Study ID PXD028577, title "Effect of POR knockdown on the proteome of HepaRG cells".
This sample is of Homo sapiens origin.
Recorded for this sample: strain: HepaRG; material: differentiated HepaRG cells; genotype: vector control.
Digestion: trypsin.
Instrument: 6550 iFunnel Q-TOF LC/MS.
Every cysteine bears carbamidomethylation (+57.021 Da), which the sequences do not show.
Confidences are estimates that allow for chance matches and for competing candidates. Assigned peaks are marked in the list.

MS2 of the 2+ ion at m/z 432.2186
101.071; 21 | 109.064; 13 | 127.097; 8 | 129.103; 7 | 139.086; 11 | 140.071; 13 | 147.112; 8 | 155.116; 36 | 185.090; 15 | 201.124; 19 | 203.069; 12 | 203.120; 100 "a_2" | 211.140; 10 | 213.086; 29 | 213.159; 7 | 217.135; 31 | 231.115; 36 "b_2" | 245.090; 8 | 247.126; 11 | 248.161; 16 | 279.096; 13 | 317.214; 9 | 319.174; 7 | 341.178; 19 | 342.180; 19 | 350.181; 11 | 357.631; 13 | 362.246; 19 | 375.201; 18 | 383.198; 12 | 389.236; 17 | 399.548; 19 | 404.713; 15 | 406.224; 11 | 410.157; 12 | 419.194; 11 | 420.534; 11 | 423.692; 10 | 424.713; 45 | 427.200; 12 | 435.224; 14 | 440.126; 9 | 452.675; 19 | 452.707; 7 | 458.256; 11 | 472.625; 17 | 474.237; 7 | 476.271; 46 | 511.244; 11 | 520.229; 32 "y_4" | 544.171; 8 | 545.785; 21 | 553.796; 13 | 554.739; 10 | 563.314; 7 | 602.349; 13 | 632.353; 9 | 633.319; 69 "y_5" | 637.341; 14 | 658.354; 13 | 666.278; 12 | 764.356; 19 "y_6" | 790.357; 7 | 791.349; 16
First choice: VMLESER
Posterior probability: 0.90
Modifications: none | Elemental formula: C35H62N10O13S | Calculated mass: 862.4219 Da | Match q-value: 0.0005 | Source protein: Transport and Golgi organization protein 1 homolog (MIA3, Q5JRA6) | Location: 1288-1294 | Organism: Homo sapiens | Order not shown by the fragments: E4-R7